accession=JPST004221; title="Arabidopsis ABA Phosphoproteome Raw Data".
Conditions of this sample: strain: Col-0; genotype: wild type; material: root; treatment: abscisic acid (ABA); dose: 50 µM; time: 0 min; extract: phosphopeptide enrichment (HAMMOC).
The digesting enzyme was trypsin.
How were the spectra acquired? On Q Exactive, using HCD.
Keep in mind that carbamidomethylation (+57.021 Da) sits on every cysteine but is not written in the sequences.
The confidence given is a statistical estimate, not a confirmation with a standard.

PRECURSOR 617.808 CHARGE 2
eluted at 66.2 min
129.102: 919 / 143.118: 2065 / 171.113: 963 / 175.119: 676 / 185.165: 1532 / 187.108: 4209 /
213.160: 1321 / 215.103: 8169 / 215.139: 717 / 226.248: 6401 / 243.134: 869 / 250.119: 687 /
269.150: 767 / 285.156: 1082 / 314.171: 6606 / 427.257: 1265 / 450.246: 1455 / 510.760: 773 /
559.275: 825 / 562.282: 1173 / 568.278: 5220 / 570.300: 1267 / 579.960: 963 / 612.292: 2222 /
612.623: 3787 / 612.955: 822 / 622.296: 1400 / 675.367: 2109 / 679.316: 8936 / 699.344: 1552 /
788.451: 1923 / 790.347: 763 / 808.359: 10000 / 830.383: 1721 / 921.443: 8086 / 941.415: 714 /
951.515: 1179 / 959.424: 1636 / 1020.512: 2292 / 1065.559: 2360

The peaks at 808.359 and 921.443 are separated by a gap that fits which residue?
The difference is 113.084, which corresponds to leucine or isoleucine (L/I), residue mass 113.084.

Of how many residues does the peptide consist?
The peptide is 12 residues long.

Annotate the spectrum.
y1 +R	175.119
y4 +AFG	450.246
y6 +GD	622.296
y7 +G	679.316
y8 +E	808.359
y9 +L	921.443
y10 +V	1020.512
y10^2	510.760
b2 +DV	215.103
b3 +V	314.171
b4 +L	427.257
y8-H2O	790.347
a2	187.108
int. VL-CO	185.165
int. VL	213.160
int. LE-CO	215.139
int. LE	243.134

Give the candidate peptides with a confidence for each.
DVVLEGGDAFGR
Chance of being right: 0.99

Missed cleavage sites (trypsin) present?
Count: 0.

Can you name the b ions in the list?
b2, b3 and b4.

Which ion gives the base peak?
m/z 808.359 corresponds to y8, i.e. the last 8 residues (EGGDAFGR), charge 1+.

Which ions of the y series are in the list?
y1, y4, y6, y7, y8, y9 and y10.